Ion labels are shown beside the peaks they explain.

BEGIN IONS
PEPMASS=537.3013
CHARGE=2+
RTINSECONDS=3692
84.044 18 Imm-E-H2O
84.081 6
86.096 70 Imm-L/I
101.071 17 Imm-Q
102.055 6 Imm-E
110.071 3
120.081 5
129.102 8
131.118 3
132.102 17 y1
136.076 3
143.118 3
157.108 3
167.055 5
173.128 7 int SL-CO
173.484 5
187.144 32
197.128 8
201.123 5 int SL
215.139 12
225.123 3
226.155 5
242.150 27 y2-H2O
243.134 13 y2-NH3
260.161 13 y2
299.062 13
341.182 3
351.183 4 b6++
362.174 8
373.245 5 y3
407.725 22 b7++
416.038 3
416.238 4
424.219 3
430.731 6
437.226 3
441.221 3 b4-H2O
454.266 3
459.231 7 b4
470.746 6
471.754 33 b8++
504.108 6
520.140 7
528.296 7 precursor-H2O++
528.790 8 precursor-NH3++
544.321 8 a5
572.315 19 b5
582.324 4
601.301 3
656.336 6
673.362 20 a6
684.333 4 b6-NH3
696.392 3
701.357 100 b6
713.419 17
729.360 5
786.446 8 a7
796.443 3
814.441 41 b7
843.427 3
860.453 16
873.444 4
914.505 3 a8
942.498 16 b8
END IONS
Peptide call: RQSSLELQL
Reliability: confident
Also possible: none in contention
Modified residues: none
Monoisotopic mass: 1072.5877 Da
Mass error: +0.3 ppm
Protein: Mediator of RNA polymerase II transcription subunit 12 (MED12, Q93074)
Taxon: Homo sapiens
Order not fixed by the main ion series: R1-S4

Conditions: The sample derives from Homo sapiens. Experimental condition: run type: fraction series; strain: SK-N-MC expressing HLA-A*02:01; material: cells; health: Ewing sarcoma; treatment: interferon gamma; dose: 100 IU/mL; time: 24 h; extract: HLA class I peptides (bb7.2 immunoprecipitation); fraction: 2. Undigested sample; no protease applied. Instrument: Orbitrap Fusion, HCD.